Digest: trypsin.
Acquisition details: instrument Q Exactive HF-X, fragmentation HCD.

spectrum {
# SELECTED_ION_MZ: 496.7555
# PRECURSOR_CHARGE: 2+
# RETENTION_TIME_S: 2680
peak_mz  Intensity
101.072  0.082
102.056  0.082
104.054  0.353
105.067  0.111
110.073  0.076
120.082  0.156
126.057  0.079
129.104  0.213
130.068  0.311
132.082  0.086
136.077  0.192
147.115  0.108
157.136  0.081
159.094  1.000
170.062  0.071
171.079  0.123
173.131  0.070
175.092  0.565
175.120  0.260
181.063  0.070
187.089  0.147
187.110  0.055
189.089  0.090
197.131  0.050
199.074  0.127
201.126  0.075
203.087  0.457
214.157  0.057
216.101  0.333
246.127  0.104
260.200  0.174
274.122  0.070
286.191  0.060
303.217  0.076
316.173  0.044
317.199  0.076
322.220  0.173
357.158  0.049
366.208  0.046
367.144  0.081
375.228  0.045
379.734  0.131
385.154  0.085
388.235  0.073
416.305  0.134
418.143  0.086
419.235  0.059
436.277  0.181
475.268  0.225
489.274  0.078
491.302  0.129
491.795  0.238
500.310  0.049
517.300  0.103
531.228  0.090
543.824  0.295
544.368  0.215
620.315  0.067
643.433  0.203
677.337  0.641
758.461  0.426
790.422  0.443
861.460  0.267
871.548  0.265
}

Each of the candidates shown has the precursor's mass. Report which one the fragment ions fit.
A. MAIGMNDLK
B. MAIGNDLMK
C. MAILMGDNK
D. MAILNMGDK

It's A: MAIGMNDLK. b and y ions matched in the spectrum: 10 for A, 7 for B, 6 for C and 6 for D.

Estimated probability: 0.99
Assignments:
- y_6, 677.34
- a_2, 175.09
- b_2, 203.09
- y_7, 790.42
- immonium M, 104.05
- y_8, 861.46
- y_1-H2O, 129.10
- y_2, 260.20
- y_1, 147.12
- internal-GMND, 418.14
- y_4, 489.27
- y_5, 620.32
- y_3, 375.23
- b_3, 316.17
Apparently also in the isolation window: ESWSQIDVQLKR (3+, m/z 496.94): y_1 175.12, y_2 303.22, y_3 416.31, y_5 643.43, y_6 758.46, y_7 871.55